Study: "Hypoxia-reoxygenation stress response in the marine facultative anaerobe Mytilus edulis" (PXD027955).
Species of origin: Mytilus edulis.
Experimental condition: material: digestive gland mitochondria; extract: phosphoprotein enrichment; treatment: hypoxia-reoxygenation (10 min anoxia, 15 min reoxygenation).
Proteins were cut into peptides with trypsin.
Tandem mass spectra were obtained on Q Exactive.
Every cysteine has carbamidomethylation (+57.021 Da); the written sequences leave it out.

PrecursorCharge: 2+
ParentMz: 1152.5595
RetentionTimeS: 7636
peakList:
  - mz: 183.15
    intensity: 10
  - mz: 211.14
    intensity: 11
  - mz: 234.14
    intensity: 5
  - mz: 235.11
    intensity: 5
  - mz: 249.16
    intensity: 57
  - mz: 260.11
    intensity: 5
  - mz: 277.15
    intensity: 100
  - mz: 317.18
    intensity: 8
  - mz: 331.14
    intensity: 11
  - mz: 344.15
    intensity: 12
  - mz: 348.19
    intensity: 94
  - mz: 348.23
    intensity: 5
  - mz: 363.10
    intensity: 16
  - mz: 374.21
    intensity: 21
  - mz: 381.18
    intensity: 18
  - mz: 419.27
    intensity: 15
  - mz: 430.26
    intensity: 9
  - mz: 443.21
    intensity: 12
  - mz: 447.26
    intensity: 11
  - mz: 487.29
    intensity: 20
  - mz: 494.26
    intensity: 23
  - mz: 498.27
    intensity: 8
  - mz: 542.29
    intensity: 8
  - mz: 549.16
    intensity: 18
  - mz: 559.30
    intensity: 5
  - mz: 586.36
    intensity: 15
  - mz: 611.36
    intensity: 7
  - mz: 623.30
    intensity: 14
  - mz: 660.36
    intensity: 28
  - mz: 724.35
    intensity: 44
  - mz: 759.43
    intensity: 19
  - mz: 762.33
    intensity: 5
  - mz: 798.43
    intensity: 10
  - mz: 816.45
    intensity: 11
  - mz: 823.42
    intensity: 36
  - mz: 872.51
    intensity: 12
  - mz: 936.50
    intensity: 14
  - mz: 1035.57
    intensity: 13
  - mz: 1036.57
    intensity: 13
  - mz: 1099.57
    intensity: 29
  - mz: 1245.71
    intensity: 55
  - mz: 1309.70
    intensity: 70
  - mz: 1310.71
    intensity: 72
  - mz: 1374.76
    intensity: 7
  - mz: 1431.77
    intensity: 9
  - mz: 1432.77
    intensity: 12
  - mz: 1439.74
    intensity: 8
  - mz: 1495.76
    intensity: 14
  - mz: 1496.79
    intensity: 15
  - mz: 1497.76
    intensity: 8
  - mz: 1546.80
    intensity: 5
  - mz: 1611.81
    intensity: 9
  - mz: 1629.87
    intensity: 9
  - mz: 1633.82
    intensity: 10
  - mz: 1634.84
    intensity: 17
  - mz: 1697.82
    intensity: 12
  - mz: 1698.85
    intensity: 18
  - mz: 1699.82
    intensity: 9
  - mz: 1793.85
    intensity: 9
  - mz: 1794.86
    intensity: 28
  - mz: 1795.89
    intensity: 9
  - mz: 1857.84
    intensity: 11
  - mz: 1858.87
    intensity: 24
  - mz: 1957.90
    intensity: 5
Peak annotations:
| m/z | ion |
|---|---|
| 277.15 | b2 |
| 348.19 | b3 |
| 1310.71 | y11 M+1 |
| 1309.70 | y11 |
| 249.16 | a2 |
| 1245.71 | y11-CH4SO |
| 724.35 | y6 |
| 823.42 | y7 |
| 1099.57 | y9 |
| 660.36 | y6-CH4SO |
| 494.26 | y4 |
| 374.21 | int(PIY) |
| 487.29 | int(PIYI) |
| 759.43 | y7-CH4SO |
| 381.18 | y3 |
| 363.10 | int(CSD) |
| 586.36 | int(PIYIV) |
| 419.27 | a4 |
| 1495.76 | y13 |
| 623.30 | y5 |
| 936.50 | y8 |
| 1036.57 | y9-CH4SO M+1 |
| 1035.57 | y9-CH4SO |
| 1432.77 | y13-CH4SO M+1 |
| 872.51 | y8-CH4SO |
| 1697.82 | y15 |
| 1857.84 | y16 |
| 211.14 | int(PI) |
| 331.14 | int(AVC) |
| 447.26 | b4 |
| 1633.82 | y15-CH4SO |
| 183.15 | int(PI-CO) |
| 1431.77 | y13-CH4SO |
| 1793.85 | y16-CH4SO |
| 430.26 | y4-CH4SO |
| 317.18 | y3-CH4SO |
| 1374.76 | y12-CH4SO |
| 260.11 | int(VC) |
| 1546.80 | y14-CH4SO |
| 234.14 | y2 |
| 559.30 | y5-CH4SO |
| 235.11 | int(YA) |
Match: LYAVCSDGEPIYIVTELM[Oxidation]SK
Chance of being right: 0.99
Chemical formula: C102H162N22O34S2
Monoisotopic mass: 2303.1065 Da
Error: -0.9 ppm
Protein: Tyrosine-protein kinase (MEDL_6393, A0A8S3Q462)
Stretches of unproven order: L1-Y2, S6-D7, G8-E9, P10-I11, S19-K20